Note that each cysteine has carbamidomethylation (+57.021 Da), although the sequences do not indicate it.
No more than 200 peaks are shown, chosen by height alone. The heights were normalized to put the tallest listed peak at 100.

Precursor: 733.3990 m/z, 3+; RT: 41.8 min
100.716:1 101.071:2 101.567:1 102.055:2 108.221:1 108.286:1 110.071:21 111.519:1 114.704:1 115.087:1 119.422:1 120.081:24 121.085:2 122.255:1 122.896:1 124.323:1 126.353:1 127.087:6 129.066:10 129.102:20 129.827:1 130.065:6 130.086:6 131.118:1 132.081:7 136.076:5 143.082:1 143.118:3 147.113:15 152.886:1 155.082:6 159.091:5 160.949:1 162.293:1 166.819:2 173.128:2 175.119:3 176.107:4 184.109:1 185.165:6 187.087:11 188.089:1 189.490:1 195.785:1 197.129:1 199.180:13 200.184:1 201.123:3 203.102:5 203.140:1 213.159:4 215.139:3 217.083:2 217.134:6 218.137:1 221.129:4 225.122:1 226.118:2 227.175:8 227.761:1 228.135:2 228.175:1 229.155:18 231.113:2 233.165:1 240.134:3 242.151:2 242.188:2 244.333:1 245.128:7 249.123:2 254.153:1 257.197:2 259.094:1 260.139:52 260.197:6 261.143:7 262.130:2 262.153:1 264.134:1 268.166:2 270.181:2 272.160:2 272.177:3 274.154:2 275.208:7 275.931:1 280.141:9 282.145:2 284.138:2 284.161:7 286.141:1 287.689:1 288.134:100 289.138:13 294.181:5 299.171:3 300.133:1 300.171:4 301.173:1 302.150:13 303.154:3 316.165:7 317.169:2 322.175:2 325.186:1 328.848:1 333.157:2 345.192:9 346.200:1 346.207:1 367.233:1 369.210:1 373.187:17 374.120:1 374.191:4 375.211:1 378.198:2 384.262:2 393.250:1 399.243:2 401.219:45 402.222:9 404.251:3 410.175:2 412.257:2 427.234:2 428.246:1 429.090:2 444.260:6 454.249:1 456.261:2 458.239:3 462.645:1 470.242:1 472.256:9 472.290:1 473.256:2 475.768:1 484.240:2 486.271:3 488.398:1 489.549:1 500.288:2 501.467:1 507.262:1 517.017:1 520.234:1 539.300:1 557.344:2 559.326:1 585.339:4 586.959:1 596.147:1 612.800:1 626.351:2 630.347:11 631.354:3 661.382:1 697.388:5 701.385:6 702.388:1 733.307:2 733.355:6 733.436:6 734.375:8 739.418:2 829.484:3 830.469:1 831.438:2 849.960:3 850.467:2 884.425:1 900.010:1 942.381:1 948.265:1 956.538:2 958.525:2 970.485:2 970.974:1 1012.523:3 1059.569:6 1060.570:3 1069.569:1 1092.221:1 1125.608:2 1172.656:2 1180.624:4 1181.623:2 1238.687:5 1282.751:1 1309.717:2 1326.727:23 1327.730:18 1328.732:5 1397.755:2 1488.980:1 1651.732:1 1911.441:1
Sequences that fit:
* TWLVGPFAPGITEKAPEEKK - near certain
PTMs: none; Calculated mass: 2197.1783 Da; Intensity explained: 59%; Source protein: Perilipin-3 (PLIN3, O60664); Protein positions: 415-434; Order not fixed by the main ion series: T1-W2, G5-F7, P9-G10, P16-E17
Peak annotations:
- y1 +K, 147.113
- y2 +K, 275.208
- y3 +E, 404.251
- y5 +PE, 630.347
- y6 +A, 701.385
- y7 +K, 829.484
- y8 +E, 958.525
- y9 +T, 1059.569
- y10 +I, 1172.656
- y12 +PG, 1326.727
- y13 +A, 1397.755
- y16^2 +GPF, 849.960
- b2 +TW, 288.134
- b3 +L, 401.219
- b4 +V, 500.288
- y1-H2O, 129.102
- y1-NH3, 130.086
- y2-H2O, 257.197
- b5-H2O, 539.300
- a2, 260.139
- a4, 472.290
- internal GP-CO, 127.087
- internal GP, 155.082
- internal LV-CO, 185.165
- internal IT-H2O, 197.129
- internal LV, 213.159
- internal IT, 215.139
- internal PF-CO, 217.134
- internal APG, 226.118
- internal PF, 245.128
- internal EE, 259.094
- internal PGI, 268.166
- internal LVG, 270.181
- internal GIT, 272.160
- internal WL-CO, 272.177
- internal WL, 300.171
- internal GPF, 302.150
- internal PFA, 316.165
- internal LVGP, 367.233
- internal GPFA, 373.187
- internal WLVG, 456.261
- internal PFAPG, 470.242
- internal PEEK, 484.240
- internal PGITEK, 626.351
- E immonium, 102.055
- F immonium, 120.081
- W immonium, 159.091
- F immonium+i, 121.085
- internal PF-CO+i, 218.137
- a2+i, 261.143
- b2+i, 289.138
- internal WL+i, 301.173
- internal GPF+i, 303.154
- internal PFA+i, 317.169
- internal GPFA+i, 374.191
- b3+i, 402.222
- y5+i, 631.354
- y6+i, 702.388
- y16^2+i, 850.467
- y9+i, 1060.570
- y12+i, 1327.730
- y12+2i, 1328.732

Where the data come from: Source species: Homo sapiens. How were the ions fragmented? By HCD.